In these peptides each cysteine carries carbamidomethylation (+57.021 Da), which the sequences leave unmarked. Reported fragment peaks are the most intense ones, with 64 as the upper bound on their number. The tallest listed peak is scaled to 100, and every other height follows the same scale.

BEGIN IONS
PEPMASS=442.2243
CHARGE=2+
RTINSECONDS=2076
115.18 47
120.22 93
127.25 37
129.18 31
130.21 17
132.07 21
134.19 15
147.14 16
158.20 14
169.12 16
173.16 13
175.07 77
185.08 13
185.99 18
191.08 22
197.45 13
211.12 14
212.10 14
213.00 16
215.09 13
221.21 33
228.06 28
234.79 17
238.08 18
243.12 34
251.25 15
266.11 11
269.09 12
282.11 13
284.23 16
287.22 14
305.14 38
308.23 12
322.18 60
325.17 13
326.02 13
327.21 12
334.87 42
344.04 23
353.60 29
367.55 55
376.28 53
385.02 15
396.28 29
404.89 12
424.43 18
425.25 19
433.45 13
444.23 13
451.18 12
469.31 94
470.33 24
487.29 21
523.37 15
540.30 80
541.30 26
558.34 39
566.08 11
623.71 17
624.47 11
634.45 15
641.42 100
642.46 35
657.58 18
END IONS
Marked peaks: 175.07 is y1 +R, 322.18 is y2 +F, 469.31 is y3 +F, 540.30 is y4 +A, 641.42 is y5 +T, 115.18 is b2 +GG, 243.12 is b3 +Q, 344.04 is b4 +T, 215.09 is a3, 433.45 is p-H2O^2, 120.22 is F immonium, 470.33 is y3+i, 541.30 is y4+i, 642.46 is y5+i
Candidates:
- GGQTAFFR, probability 99%
Modified residues: none | Theoretical neutral mass: 882.4348 Da | Error: -0.9 ppm | Matched intensity: 42% | Backbone bonds with an ion: 6 of 7 | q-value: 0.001 | Observed mass: 882.434 Da

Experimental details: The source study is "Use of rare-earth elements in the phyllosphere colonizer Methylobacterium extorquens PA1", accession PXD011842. Taxon: Methylorubrum extorquens PA1. Recorded for this sample: strain: PA1; material: bacterial cells. Proteolytic enzyme: trypsin. The peptide ions were fragmented by HCD; the mass spectrometer was Orbitrap Fusion. Fragment masses are of low resolution, good to about 0.5 m/z.